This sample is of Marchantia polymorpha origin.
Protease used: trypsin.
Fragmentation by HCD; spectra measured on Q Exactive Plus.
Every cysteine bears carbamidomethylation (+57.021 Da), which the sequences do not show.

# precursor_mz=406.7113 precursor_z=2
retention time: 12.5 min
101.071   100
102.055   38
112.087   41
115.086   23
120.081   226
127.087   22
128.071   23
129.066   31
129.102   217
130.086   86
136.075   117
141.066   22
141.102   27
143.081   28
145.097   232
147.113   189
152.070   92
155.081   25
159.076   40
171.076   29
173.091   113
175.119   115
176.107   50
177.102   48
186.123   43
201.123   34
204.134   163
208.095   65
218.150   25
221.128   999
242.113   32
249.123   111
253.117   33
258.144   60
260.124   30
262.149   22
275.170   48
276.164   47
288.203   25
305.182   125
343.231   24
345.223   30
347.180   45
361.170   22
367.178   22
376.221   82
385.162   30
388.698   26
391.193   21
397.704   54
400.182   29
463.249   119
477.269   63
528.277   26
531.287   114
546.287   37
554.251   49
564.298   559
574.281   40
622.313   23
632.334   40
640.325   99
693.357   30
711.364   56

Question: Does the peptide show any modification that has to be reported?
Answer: No reportable modification.

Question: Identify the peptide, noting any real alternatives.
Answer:
* TFTSATGK, high, 99%

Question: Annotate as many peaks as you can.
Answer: [(120.08, "F immonium"), (129.10, "y1-H2O"), (130.09, "y1-NH3"), (141.07, "internal-SA-H2O"), (145.10, "internal-AT-CO"), (147.11, "y1"), (155.08, "internal-AT-H2O"), (159.08, "internal-SA"), (173.09, "internal-AT"), (186.12, "y2-H2O"), (204.13, "y2"), (221.13, "a2"), (242.11, "internal-TSA-H2O"), (249.12, "b2"), (260.12, "internal-TSA"), (305.18, "y3"), (347.18, "y7-H2O²⁺"), (361.17, "internal-TSAT"), (376.22, "y4"), (397.70, "parent-H2O²⁺"), (463.25, "y5"), (546.29, "y6-H2O"), (564.30, "y6"), (693.36, "y7-H2O"), (711.36, "y7")]